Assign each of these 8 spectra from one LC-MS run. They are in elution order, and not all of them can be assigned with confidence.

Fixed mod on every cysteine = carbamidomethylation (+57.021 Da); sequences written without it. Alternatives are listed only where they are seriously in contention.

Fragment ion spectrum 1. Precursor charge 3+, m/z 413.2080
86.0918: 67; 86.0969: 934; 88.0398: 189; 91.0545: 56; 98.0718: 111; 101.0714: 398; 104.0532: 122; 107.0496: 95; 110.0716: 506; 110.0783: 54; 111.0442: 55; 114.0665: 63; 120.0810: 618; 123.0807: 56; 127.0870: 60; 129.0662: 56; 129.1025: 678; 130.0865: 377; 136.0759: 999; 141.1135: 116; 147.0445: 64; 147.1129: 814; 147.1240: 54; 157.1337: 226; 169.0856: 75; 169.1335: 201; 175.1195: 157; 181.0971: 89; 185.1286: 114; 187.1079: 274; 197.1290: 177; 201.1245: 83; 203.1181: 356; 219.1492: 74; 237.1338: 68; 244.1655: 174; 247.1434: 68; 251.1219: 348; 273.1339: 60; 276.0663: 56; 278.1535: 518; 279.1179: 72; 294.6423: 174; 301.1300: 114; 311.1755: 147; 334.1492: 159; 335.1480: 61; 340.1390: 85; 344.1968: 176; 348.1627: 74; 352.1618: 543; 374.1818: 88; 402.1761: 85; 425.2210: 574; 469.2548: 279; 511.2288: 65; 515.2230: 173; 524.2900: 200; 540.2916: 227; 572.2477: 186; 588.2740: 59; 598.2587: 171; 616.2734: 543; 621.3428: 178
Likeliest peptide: DVHYTPVFMK as its M+1 isotope (99%)
Molecular formula: C58H85N13O15S
Fragment matches:
88.0398	a(1)
104.0532	imm. M
110.0716	imm. H
120.0810	imm. F
129.1025	y(1)-H2O
130.0865	y(1)-NH3
136.0759	imm. Y
147.1129	y(1)
169.1335	internal PV-CO
187.1079	a(2)
197.1290	internal PV
219.1492	internal VF-CO
237.1338	internal VH
247.1434	internal VF
251.1219	internal FM-CO
273.1339	internal HY-CO
278.1535	y(2)
279.1179	internal FM
301.1300	internal HY
311.1755	y(5)(2+)
334.1492	b(3)-H2O
344.1968	internal PVF
348.1627	b(6)-H2O(2+)
352.1618	b(3)
402.1761	internal HYT
425.2210	y(3)
515.2230	b(4)
524.2900	y(4)
588.2740	a(5)
598.2587	b(5)-H2O
616.2734	b(5)
621.3428	y(5)

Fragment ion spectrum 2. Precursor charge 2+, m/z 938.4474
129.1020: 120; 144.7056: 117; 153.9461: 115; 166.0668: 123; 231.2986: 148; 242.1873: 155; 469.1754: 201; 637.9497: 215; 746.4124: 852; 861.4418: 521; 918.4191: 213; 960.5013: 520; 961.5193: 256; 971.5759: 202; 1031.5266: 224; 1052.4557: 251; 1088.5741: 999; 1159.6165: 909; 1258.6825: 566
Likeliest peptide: AGDADGMVAGAVN(deam)SSANVLR (85%); or anything else (15%)
Molecular formula: C75H126N24O30S | Error: +0.5 ppm
Fragment matches:
469.1754	b(6)-H2O
746.4124	y(7)
861.4418	y(8)
960.5013	y(9)
1088.5741	y(11)
1159.6165	y(12)
1258.6825	y(13)

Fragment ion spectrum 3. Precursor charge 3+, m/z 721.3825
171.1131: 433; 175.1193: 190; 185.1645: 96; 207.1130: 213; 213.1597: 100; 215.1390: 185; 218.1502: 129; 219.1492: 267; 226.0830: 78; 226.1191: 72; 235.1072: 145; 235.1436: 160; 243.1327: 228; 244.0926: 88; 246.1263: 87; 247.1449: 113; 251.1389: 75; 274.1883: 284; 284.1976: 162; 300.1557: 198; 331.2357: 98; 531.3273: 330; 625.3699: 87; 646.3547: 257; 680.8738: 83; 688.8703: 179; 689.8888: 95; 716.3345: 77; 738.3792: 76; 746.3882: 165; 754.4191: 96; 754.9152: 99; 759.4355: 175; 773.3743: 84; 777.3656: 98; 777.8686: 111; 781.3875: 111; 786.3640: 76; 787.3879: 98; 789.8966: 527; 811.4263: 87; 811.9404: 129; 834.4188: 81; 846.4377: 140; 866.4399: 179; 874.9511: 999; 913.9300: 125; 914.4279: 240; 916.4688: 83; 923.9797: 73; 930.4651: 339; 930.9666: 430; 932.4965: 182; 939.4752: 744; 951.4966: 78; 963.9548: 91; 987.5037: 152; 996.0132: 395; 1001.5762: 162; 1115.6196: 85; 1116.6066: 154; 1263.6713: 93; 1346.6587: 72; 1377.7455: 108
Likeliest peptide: AVIEGLSN(deam)NFNNKLDKEVR as its M+1 isotope (45%); or AVIEGLSNNFN(deam)NKLDKEVR as its M+1 isotope (40%); or anything else (15%)
Fragment matches (first sequence):
171.1131	b(2)
175.1193	y(1)
185.1645	internal VI-CO
213.1597	internal VI
215.1390	internal IE-CO
243.1327	internal IE
274.1883	y(2)
284.1976	b(3)
300.1557	internal IEG
531.3273	y(4)
646.3547	y(5)
688.8703	y(11)(2+)
746.3882	y(12)(2+)
759.4355	y(6)
781.3875	y(13)-NH3(2+)
789.8966	y(13)(2+)
846.4377	y(14)(2+)
866.4399	y(15)-NH3(2+)
874.9511	y(15)(2+)
930.4651	y(16)-H2O(2+)
930.9666	y(16)-NH3(2+)
939.4752	y(16)(2+)
987.5037	y(17)-NH3(2+)
996.0132	y(17)(2+)
1001.5762	y(8)
1115.6196	y(9)

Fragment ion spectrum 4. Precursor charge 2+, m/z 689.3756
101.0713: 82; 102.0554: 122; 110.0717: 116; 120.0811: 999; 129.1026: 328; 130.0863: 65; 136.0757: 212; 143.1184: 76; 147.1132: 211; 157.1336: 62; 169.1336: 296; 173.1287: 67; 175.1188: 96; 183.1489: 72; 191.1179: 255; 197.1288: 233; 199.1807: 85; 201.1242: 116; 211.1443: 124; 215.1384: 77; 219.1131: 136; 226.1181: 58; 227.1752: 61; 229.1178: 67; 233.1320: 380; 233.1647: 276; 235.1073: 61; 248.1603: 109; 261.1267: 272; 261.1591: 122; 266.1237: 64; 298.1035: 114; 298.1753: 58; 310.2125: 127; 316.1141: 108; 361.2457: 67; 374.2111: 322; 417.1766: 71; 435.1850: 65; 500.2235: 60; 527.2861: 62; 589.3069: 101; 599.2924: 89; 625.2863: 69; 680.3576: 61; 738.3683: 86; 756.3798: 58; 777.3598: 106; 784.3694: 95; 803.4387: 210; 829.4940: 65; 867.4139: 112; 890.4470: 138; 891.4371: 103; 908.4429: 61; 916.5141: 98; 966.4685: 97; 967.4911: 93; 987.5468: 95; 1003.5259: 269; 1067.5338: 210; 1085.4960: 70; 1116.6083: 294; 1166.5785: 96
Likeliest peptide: M(ox)LILIDDADLTK as its M+1 isotope (99%)
Molecular formula: C60H105N13O21S
Fragment matches:
129.1026	y(1)-H2O
130.0863	y(1)-NH3
147.1132	y(1)
197.1288	b(2)-CH4SO
233.1320	a(2)
248.1603	y(2)
261.1267	b(2)
310.2125	b(3)-CH4SO
361.2457	y(3)
374.2111	b(3)
680.3576	parent-NH3(2+)
777.3598	y(7)
890.4470	y(8)
1003.5259	y(9)
1116.6083	y(10)

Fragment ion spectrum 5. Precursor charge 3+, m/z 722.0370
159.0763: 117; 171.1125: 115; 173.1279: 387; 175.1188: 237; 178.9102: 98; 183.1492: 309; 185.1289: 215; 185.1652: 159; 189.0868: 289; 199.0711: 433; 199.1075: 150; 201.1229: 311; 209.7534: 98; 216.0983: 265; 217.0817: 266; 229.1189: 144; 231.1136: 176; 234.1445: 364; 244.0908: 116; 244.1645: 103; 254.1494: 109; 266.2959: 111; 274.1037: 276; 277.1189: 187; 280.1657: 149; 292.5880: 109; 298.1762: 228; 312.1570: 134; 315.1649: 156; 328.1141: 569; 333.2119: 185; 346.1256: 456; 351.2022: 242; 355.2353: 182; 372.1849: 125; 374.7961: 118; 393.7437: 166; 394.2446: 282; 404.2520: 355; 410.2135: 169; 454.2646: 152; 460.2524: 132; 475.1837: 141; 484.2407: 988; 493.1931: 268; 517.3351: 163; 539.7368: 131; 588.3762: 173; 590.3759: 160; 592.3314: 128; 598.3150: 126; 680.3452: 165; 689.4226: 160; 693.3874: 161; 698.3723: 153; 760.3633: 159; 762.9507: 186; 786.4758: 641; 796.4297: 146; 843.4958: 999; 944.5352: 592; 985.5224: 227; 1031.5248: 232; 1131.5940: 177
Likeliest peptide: DTEFEPLSADLTGPTAIAVSK as its M+2 isotope (99%)
Molecular formula: C95H152N22O35
Fragment matches:
159.0763	internal SA
171.1125	internal AV
173.1279	internal LS-CO
185.1289	internal AI
189.0868	a(2)
199.0711	b(2)-H2O
199.1075	internal PT
201.1229	internal LS
217.0817	b(2)
229.1189	internal DL
234.1445	y(2)
274.1037	internal SAD
277.1189	internal EF
280.1657	internal PLS-H2O
298.1762	internal PLS
328.1141	b(3)-H2O
333.2119	y(3)
346.1256	b(3)
355.2353	internal AIAV
393.7437	y(8)(2+)
394.2446	y(8)(2+) iso1
404.2520	y(4)
454.2646	internal PTAIA
475.1837	b(4)-H2O
484.2407	internal PLSAD
493.1931	b(4)
517.3351	y(5)
588.3762	y(6)
689.4226	y(7)
786.4758	y(8)
843.4958	y(9)
944.5352	y(10)

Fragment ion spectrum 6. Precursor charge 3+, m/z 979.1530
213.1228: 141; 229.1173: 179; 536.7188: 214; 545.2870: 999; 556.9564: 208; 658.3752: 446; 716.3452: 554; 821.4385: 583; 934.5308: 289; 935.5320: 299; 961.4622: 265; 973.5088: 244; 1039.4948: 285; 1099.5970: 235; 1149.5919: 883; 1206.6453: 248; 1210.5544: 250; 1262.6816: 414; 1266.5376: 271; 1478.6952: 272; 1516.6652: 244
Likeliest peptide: KNYFYPDNPQNYQISQLYLPICR as its M+1 isotope (85%); or anything else (15%)
Molecular formula: C135H196N34O38S
Fragment matches:
545.2870	y(4)
658.3752	y(5)
716.3452	b(5)
821.4385	y(6)
934.5308	y(7)
935.5320	y(7) iso1
1149.5919	y(9)
1262.6816	y(10)

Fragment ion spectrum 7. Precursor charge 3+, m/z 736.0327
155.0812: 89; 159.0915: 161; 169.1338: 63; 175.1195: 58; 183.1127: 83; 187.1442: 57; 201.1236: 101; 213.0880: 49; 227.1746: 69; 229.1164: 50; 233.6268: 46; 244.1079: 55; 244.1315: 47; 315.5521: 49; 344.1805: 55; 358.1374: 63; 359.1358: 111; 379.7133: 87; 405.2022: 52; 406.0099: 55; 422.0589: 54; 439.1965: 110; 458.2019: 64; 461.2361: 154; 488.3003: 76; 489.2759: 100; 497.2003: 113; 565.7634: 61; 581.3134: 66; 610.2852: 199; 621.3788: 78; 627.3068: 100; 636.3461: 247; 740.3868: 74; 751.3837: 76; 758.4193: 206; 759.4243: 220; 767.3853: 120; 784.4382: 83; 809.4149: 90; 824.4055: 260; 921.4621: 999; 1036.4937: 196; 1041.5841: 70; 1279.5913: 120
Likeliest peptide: EGGNVGIISVGWDPGMFSLNR as its M+1 isotope (99%)
Molecular formula: C97H149N27O30S
Fragment matches:
155.0812	internal PG
159.0915	imm. W
175.1195	y(1)
183.1127	internal IS-H2O
201.1236	internal IS
213.0880	internal DP
227.1746	internal II
244.1079	internal GW
244.1315	internal SVG
358.1374	b(4)
359.1358	internal GWD
439.1965	b(5)-H2O
458.2019	internal VGWD
461.2361	y(8)(2+)
489.2759	y(4)
497.2003	b(6)-NH3
610.2852	b(7)-NH3
627.3068	b(7)
636.3461	y(5)
740.3868	b(8)
767.3853	y(6)
809.4149	b(9)-H2O
824.4055	y(7)
921.4621	y(8)
1036.4937	y(9)
1279.5913	y(11)

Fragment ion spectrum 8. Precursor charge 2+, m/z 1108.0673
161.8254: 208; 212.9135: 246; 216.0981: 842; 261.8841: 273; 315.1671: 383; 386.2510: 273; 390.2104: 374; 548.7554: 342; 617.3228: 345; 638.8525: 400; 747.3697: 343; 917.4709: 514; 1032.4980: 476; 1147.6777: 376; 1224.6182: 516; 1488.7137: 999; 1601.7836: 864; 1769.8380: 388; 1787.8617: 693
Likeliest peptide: SQVLGEIDEVLDAVDLENTR (90%)
Molecular formula: C93H155N25O37 | Error: +8.3 ppm | Specificity: one end was not made by the enzyme
Fragment matches:
216.0981	b(2)
315.1671	b(3)
390.2104	y(3)
747.3697	y(6)
917.4709	y(8)
1032.4980	y(9)
1488.7137	y(13)
1787.8617	y(16)

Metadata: The study covers Anaerostipes caccae and Pseudoramibacter alactolyticus. Proteomics of the chain-elongating bacteria Pseudoramibacter alactolyticus and Anaerostipes caccae grown on lactate with added acetate. For P. alactolyticus, the effect of leaving out acetate on the soluble proteome was also tested by comparing cultures grown on lactate with and without acetate. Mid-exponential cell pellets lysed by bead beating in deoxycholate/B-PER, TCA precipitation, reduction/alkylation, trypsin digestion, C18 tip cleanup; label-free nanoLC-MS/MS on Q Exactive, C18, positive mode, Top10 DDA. Recorded for this sample: material: cells; time: mid-exponential phase. Cleaved with trypsin. Acquisition: HCD on Q Exactive.